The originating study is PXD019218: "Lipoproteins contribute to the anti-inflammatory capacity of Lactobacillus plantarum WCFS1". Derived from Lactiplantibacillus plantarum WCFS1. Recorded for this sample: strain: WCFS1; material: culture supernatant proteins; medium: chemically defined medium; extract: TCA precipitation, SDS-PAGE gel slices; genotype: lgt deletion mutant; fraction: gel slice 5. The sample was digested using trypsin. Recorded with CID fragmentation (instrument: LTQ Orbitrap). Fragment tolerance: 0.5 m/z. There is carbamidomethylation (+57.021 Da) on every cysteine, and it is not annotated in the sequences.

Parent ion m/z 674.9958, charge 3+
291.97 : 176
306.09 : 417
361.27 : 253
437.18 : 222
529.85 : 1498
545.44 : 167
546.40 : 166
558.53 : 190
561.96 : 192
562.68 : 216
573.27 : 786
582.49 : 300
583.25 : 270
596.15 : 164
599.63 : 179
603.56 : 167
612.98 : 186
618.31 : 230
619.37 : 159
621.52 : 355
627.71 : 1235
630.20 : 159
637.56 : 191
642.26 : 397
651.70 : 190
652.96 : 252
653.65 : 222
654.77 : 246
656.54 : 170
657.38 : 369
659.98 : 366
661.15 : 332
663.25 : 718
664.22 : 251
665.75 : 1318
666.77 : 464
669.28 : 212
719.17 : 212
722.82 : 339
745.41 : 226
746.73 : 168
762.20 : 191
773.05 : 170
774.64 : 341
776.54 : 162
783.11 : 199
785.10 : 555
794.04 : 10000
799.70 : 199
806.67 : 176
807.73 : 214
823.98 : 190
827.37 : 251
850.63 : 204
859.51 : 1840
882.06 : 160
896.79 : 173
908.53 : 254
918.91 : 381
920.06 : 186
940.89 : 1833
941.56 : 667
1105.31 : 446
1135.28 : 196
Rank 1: AAYMPM(ox)TTVQHIATTNEK (90%)
Mods: oxidation on M6; Elemental formula: C86H139N23O29S2; Matched intensity: 53%; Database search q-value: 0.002; Source protein: Foldase protein PrsA 2 (prsA2, Q88T16); Observed mass: 2021.966 Da
Peak assignments:
- b3, 306.09
- b4, 437.18
- y14+++, 529.85
- y11++, 621.52
- y16+++, 627.71
- y13++, 745.41
- y14++, 794.04
- y15++, 859.51
- y16++, 940.89